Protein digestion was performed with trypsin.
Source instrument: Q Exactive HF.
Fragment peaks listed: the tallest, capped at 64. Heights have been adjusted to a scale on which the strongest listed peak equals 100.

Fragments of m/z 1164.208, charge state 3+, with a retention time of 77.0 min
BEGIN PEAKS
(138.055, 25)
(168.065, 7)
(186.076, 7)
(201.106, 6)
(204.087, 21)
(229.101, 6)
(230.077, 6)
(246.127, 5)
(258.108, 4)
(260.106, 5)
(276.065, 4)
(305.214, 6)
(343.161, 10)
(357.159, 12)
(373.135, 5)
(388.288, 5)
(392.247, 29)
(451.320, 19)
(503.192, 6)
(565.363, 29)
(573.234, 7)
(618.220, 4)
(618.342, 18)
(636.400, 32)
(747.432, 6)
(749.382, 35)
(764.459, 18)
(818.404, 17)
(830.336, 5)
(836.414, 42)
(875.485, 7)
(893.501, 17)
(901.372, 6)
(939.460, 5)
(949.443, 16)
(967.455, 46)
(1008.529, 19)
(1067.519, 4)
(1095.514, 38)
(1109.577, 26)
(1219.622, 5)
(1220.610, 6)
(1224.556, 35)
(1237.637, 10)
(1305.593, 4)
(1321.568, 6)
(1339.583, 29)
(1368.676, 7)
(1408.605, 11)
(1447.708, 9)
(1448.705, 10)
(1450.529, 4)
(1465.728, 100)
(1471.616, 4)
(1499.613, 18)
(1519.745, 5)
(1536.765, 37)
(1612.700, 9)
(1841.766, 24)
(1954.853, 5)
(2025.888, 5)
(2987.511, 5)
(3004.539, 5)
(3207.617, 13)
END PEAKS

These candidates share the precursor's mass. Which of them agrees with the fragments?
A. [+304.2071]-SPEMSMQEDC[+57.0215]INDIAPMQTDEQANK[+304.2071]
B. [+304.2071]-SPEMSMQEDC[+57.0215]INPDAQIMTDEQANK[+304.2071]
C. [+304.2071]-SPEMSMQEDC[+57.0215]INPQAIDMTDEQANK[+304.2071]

Choose A, [+304.2071]-SPEMSMQEDC[+57.0215]INDIAPMQTDEQANK[+304.2071].

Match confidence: almost certain
Fragment assignments: 201.106 (internal-PM-CO), 229.101 (internal-PM), 230.077 (internal-ND), 258.108 (internal-QE), 260.106 (internal-MQ), 276.065 (internal-DC[+57.0215]), 305.214 (tag ion), 343.161 (internal-IND), 357.159 (internal-PMQ), 373.135 (internal-QED), 392.247 (b1), 451.320 (y1), 503.192 (internal-DC[+57.0215]IN), 565.363 (y2), 573.234 (internal-PMQTD), 618.342 (b3), 636.400 (y3), 747.432 (y4-NH3), 749.382 (b4), 764.459 (y4), 818.404 (b5-H2O), 836.414 (b5), 875.485 (y5-H2O), 893.501 (y5), 939.460 (a6), 949.443 (b6-H2O), 967.455 (b6), 1008.529 (y6), 1067.519 (y16-H2O++), 1095.514 (b7), 1109.577 (y7), 1219.622 (y8-H2O), 1220.610 (y8-NH3), 1224.556 (b8), 1237.637 (y8), 1321.568 (b9-H2O), 1339.583 (b9), 1368.676 (y9), 1447.708 (y10-H2O), 1448.705 (y10-NH3), 1465.728 (y10), 1471.616 (a10), 1499.613 (b10), 1519.745 (y11-NH3), 1536.765 (y11), 1612.700 (b11), 1841.766 (b13), 1954.853 (b14), 2025.888 (b15)